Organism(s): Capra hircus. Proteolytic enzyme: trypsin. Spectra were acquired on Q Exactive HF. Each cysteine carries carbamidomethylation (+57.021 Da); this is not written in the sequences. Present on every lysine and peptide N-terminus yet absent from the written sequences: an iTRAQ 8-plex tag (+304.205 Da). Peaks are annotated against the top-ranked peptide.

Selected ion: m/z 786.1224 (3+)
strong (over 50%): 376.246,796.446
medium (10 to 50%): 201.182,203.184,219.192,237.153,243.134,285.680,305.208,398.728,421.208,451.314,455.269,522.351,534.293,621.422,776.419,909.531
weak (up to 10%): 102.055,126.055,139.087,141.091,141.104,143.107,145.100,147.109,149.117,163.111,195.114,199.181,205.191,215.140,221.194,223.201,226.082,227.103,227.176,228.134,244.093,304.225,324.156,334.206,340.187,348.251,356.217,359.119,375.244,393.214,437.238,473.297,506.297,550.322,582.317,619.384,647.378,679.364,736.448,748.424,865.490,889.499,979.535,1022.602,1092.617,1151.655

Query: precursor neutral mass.
2355.345 Da, which is the difference m/z − 1.00728 multiplied by 3.

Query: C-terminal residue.
Lysine [K].

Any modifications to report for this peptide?
No, there is none to report.

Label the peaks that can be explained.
[(451.31, "y1 +K"), (522.35, "y2 +A"), (621.42, "y3 +V"), (736.45, "y4 +D"), (865.49, "y5 +E"), (979.54, "y6 +N"), (1092.62, "y7 +I"), (376.25, "b1 +A"), (473.30, "b2 +P"), (796.45, "b5 +PPE"), (909.53, "b6 +L"), (1022.60, "b7 +L"), (1151.66, "b8 +E"), (348.25, "a1"), (195.11, "int(PP)"), (199.18, "int(LL-CO)"), (215.14, "int(EL-CO)"), (226.08, "int(NE-H2O)"), (227.10, "int(PE)"), (227.18, "int(LL)"), (228.13, "int(IN)"), (243.13, "int(EL)"), (244.09, "int(NE)"), (324.16, "int(PPE)"), (340.19, "int(PEL)"), (356.22, "int(ELL)"), (359.12, "int(NED)"), (421.21, "int(PPPE)"), (437.24, "int(PPEL)"), (534.29, "int(PPPEL)"), (550.32, "int(PPELL)"), (679.36, "int(PPELLE)"), (102.06, "Imm-E"), (305.21, "whole tag")]

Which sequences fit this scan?
APPPELLEIINEDVAK
ID confidence: almost certain

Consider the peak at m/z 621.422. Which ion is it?
The identity of the m/z 621.422 peak is y3: the last 3 residues (VAK), charge 1+.

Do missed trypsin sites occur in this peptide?
No.